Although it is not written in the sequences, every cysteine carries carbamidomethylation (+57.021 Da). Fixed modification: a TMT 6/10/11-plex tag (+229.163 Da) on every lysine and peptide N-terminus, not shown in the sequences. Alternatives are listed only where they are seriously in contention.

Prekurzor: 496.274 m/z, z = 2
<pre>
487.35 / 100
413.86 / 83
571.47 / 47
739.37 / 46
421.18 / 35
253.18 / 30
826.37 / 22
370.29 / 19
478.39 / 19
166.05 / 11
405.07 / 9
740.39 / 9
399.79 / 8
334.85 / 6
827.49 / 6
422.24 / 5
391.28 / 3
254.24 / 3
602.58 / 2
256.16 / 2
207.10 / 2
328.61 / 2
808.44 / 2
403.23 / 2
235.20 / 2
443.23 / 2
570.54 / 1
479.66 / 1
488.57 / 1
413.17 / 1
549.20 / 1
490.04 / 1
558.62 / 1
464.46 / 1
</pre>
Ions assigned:
m/z 166.05: y1 +F
m/z 253.18: y2 +S
m/z 421.18: y4 +PA
m/z 443.23: b2 +VN
m/z 571.47: b3 +Q
m/z 739.37: b5 +PA
m/z 826.37: b6 +S
m/z 808.44: b6-H2O
m/z 487.35: parent-H2O^2
m/z 422.24: y4 iso1
m/z 740.39: b5 iso1
m/z 827.49: b6 iso1
Candidate: VNQPASF
Match probability: 0.95
Also possible: none
PTMs: only the fixed ones; Formula: C42[13C]4H71N10[15N]O13; Calculated monoisotopic mass: 990.5337 Da; Explained intensity: 65%; Backbone bonds with an ion: 4 of 6; Precursor neutral mass: 990.533 Da; Specificity: one end was not made by the enzyme; Order not fixed by the main ion series: V1-N2, P4-A5

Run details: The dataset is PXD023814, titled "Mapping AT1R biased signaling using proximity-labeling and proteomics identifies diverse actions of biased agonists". Sample species: Homo sapiens. Experimental condition: material: cells (streptavidin-enriched proximity-labeled proteins); genotype: doxycycline-inducible AT1R-APEX overexpression; extract: biotin-streptavidin enrichment; method: TMT multiplexed labeling, Orbitrap. The protease here was trypsin. Fragmentation: CID. Fragments were measured at unit resolution, so match them within 0.5 m/z.